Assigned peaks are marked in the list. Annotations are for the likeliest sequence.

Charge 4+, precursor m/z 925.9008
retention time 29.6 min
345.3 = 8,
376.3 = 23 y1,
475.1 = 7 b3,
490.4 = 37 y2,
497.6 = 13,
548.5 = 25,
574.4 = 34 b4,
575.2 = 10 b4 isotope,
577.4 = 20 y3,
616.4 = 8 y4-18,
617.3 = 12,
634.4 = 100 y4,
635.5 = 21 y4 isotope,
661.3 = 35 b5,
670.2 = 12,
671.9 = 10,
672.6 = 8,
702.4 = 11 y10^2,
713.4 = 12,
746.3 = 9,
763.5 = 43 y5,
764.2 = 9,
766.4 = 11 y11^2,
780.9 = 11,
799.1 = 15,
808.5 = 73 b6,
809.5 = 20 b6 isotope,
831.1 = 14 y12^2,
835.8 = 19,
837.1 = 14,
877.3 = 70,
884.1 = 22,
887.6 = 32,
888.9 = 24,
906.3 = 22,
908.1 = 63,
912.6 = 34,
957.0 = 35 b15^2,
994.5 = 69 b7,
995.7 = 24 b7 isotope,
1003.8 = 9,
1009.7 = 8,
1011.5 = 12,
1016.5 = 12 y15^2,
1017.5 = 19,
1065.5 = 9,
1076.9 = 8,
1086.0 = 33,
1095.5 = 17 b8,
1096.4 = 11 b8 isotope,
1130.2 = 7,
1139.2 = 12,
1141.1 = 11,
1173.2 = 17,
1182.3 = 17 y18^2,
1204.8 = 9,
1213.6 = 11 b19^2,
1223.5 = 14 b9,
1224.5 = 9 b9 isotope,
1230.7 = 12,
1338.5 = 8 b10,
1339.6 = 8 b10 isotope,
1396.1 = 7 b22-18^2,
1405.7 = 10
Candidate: [TMT6plex]-STGVSFWTQDSDENEQEQQS[Phospho]DTEEGSNK[TMT6plex] [60%]; [TMT6plex]-STGVSFWTQDSDENEQEQQSDT[Phospho]EEGSNK[TMT6plex] [35%]
Observed mass: 3699.574 Da

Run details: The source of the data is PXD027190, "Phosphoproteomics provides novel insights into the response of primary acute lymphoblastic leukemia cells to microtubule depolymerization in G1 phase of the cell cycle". Sample from Homo sapiens. Sample conditions: strain: ALL-5 primary acute lymphoblastic leukemia cells; material: cells (G1 phase, elutriated); health: acute lymphoblastic leukemia; medium: Iscove's Modified Dulbecco's Medium with supplements; extract: phosphopeptide enriched (TiO2 and Fe-NTA). The proteins underwent trypsin digestion. Instrument: Orbitrap Fusion Lumos. Fragment m/z values are accurate only to about 0.5.